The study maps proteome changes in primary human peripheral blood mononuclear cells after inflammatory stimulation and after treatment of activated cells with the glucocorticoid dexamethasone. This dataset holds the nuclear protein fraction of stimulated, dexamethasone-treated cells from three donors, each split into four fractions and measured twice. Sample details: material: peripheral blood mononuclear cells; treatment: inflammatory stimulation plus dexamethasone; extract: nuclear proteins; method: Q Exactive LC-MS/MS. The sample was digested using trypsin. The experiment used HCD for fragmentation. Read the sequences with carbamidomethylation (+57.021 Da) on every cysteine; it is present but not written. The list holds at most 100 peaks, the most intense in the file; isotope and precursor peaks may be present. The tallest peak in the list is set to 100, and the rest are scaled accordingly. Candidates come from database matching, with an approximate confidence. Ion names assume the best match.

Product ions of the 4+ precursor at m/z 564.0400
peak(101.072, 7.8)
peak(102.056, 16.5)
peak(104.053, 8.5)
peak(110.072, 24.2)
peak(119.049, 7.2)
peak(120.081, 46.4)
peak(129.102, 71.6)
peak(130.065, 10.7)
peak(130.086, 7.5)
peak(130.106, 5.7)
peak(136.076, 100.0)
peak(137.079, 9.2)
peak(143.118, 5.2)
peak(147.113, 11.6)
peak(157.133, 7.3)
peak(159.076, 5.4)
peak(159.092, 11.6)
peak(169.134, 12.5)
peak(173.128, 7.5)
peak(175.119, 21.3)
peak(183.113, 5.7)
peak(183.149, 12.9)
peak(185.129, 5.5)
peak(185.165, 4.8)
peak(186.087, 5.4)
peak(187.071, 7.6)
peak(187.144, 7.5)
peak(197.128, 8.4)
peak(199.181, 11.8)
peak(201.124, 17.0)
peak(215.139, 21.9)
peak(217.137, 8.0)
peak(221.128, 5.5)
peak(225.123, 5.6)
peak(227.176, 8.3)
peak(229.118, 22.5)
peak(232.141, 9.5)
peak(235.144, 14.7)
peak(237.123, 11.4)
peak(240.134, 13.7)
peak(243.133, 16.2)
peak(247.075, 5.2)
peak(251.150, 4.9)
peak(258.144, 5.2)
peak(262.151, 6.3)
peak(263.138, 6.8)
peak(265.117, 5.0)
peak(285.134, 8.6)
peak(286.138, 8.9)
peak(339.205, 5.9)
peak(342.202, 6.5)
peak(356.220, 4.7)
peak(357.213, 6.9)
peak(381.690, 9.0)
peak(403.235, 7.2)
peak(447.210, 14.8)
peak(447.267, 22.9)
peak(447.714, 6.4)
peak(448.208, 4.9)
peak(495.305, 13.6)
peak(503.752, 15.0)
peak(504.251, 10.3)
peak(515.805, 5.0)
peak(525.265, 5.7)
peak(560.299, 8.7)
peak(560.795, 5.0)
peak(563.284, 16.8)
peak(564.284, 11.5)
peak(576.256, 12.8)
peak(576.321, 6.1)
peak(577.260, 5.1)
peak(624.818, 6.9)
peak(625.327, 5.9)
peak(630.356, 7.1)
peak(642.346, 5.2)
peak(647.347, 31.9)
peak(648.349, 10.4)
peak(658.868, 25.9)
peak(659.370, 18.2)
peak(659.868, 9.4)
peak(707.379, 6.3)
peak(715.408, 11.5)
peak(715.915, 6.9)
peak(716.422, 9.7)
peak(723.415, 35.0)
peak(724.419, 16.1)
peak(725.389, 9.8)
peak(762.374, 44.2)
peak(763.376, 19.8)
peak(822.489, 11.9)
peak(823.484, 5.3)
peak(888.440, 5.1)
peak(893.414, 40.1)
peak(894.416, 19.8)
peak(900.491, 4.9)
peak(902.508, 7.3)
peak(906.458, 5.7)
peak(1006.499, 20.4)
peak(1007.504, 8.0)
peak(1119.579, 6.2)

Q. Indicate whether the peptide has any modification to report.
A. No modifications to list.

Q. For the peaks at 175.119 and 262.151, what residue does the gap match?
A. The observed gap, 87.032, agrees with the residue mass of serine (S), 87.032.

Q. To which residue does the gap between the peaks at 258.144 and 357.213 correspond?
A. The residue matching the gap of 99.069 is valine (V), residue mass 99.068.

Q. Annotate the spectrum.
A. 175.119 -> y_1+ +R | 262.151 -> y_2+ +S | 447.267 -> y_4+ +GK | 647.347 -> y_6+ +AE | 762.374 -> y_7+ +D | 381.690 -> y_7++ | 893.414 -> y_8+ +M | 447.210 -> y_8++ | 1006.499 -> y_9+ +L | 503.752 -> y_9++ | 1119.579 -> y_10+ +L | 560.299 -> y_10++ | 624.818 -> y_11++ +E | 258.144 -> b_2+ +EK | 357.213 -> b_3+ +V | 642.346 -> b_6+ +GEV | 906.458 -> b_8+ +TY | 240.134 -> b_2-H2O+ | 339.205 -> b_3-H2O+ | 525.265 -> b_5-H2O+ | 263.138 -> b_5-H2O++ | 725.389 -> b_7-H2O+ | 888.440 -> b_8-H2O+ | 102.056 -> a_1+ | 286.138 -> int. VGE | 342.202 -> int. VEL | 356.220 -> int. ELL | 104.053 -> M immonium | 136.076 -> Y immonium | 137.079 -> Y immonium M+1 | 447.714 -> y_8++ M+1 | 504.251 -> y_9++ M+1 | 648.349 -> y_6+ M+1 | 763.376 -> y_7+ M+1 | 894.416 -> y_8+ M+1 | 1007.504 -> y_9+ M+1

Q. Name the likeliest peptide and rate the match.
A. EKVGEVTYVELLMDAEGKSR
Confidence: 99%

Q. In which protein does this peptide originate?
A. Heterogeneous nuclear ribonucleoprotein M (HNRNPM, P52272), residues 93 to 112.

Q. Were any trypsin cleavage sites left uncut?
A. Yes, 2; the enzyme did not cut after K2 and K18.

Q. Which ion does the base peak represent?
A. Peak m/z 136.076 -> Y immonium: the immonium ion of tyrosine.

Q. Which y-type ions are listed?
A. y1, y2, y4, y6, y7, y8, y9, y10 and y11.